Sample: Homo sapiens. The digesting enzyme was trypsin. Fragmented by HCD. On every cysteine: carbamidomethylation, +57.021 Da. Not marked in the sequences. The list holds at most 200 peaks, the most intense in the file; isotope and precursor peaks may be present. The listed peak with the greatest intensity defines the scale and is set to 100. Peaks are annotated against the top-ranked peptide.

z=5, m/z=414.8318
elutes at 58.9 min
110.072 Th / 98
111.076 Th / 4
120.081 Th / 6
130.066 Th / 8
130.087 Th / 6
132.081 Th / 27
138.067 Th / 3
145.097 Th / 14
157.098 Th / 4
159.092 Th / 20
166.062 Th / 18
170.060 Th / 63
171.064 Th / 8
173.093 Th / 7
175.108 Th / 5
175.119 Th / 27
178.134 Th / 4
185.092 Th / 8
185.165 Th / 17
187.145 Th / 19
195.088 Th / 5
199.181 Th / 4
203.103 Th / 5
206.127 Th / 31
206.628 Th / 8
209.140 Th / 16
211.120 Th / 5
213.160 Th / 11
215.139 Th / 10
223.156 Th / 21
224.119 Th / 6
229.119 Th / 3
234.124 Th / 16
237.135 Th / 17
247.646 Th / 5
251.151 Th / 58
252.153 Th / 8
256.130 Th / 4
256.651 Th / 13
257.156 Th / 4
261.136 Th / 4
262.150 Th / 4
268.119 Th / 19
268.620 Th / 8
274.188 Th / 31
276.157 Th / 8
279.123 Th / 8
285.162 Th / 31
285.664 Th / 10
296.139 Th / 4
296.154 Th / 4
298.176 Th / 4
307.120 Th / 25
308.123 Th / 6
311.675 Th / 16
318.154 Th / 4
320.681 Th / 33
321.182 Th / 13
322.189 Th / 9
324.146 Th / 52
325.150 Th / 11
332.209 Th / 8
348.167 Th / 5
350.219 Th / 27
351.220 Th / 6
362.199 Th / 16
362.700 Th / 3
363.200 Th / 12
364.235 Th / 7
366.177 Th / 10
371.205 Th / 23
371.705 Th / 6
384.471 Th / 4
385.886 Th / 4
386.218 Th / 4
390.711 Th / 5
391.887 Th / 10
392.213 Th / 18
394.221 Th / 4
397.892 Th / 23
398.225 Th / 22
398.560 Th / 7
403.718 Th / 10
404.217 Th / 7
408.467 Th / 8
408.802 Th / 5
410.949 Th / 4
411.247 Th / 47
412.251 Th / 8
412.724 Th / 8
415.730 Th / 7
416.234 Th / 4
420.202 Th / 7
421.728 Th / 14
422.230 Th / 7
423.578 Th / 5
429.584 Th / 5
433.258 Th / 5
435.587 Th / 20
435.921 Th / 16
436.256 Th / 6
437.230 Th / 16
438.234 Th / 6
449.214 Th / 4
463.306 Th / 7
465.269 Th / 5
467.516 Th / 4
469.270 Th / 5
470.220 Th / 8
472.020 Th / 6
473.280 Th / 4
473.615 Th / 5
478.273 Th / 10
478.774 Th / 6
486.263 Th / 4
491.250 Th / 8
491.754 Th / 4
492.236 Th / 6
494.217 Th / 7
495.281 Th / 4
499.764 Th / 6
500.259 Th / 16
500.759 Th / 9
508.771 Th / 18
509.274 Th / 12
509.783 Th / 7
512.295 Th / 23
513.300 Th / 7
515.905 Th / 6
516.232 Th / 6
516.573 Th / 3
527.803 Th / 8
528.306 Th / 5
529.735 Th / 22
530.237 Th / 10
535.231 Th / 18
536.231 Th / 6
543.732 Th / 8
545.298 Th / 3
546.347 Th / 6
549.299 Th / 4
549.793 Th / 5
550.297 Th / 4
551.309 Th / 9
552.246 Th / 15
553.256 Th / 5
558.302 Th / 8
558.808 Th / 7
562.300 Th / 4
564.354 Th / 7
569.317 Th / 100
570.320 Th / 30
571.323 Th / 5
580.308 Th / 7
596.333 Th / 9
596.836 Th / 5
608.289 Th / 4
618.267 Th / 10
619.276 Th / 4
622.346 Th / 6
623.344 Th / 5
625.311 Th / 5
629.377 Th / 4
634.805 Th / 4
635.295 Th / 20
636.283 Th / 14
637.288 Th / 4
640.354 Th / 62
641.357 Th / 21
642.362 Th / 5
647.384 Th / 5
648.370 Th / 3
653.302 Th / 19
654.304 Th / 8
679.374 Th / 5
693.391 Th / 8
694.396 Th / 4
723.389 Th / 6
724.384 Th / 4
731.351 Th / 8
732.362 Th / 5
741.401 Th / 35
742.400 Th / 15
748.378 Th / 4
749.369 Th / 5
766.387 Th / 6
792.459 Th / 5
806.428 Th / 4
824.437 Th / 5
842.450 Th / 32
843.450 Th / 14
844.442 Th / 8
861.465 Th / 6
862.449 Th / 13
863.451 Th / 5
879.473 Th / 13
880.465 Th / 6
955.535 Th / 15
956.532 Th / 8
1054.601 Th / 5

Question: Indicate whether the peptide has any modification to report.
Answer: No.

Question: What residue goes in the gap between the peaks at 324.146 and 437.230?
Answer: Gap 113.084: leucine or isoleucine (L/I), residue mass 113.084.

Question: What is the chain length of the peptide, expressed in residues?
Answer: Its length is 18 residues.

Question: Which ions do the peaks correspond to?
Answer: H immonium 110.072, H immonium 13C 111.076, int(TA-CO) 145.097, W immonium 159.092, int(TA) 173.093, int(TT-CO) 175.108, y1 175.119, int(TT-H2O) 185.092, int(VL-CO) 185.165, int(TI-CO) 187.145, int(TT) 203.103, y3++ 206.127, y3++ 13C 206.628, int(HV-CO) 209.140, int(VL) 213.160, int(TI) 215.139, int(HI-CO) 223.156, int(ID) 229.119, int(HV) 237.135, y4-H2O++ 247.646, int(HI) 251.151, int(HI) 13C 252.153, y4++ 256.651, y4++ 13C 257.156, y2 274.188, y5-H2O++ 276.157, y5++ 285.162, y5++ 13C 285.664, int(GTH) 296.139, a2 296.154, y6-H2O++ 311.675, b5-H2O++ 318.154, y6++ 320.681, y6++ 13C 321.182, b2 324.146, b2 13C 325.150, int(LHV) 350.219, int(LHV) 13C 351.220, y7-H2O++ 362.199, y7-H2O++ 13C 362.700, int(ILH) 364.235, int(HID) 366.177, y7++ 371.205, y7++ 13C 371.705, y3-NH3 394.221, y11+++ 397.892, y11+++ 13C 398.225, y11+++ 13C2 398.560, y3 411.247, y3 13C 412.251, y8-H2O++ 412.724, y8++ 421.728, y8++ 13C 422.230, y12+++ 435.587, y12+++ 13C 435.921, y12+++ 13C2 436.256, b3 437.230, b3 13C 438.234, int(ILHV) 463.306, y9-H2O++ 469.270, y13+++ 473.280, y13+++ 13C 473.615, y9++ 478.273, y9++ 13C 478.774, b8-H2O++ 499.764, b8++ 508.771, b8++ 13C 509.274, y4 512.295, y4 13C 513.300, y10++ 527.803, y10++ 13C 528.306, b9-H2O++ 549.299, y5-H2O 551.309, b9++ 558.302, b9++ 13C 558.808, y5 569.317, y5 13C 570.320, y5 13C2 571.323, y11++ 596.333, y11++ 13C 596.836, y6-H2O 622.346, y6-H2O 13C 623.344, a5 625.311, b5-H2O 635.295, y6 640.354, y6 13C 641.357, y6 13C2 642.362, b5 653.302, b5 13C 654.304, y7-H2O 723.389, y7 741.401, y7 13C 742.400, b6-H2O 748.378, b6 766.387, y8-H2O 824.437, y8 842.450, y8 13C 843.450, b7-H2O 861.465, b7 879.473, y9 955.535, y9 13C 956.532, y10 1054.601

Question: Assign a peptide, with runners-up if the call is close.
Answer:
1. WHIDTILHVLTTAGTHVR, 99%

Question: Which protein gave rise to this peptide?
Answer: AP-1 complex subunit gamma-like 2 (AP1G2, O75843), residues 418 to 435.

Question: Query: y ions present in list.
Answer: y1, y2, y3, y4, y5, y6, y7, y8, y9, y10, y11, y12 and y13.

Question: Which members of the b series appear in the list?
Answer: b2, b3, b5, b6, b7, b8 and b9.

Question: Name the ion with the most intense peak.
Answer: m/z 569.317 is due to y5, that is, the last 5 residues (GTHVR), charge 1+.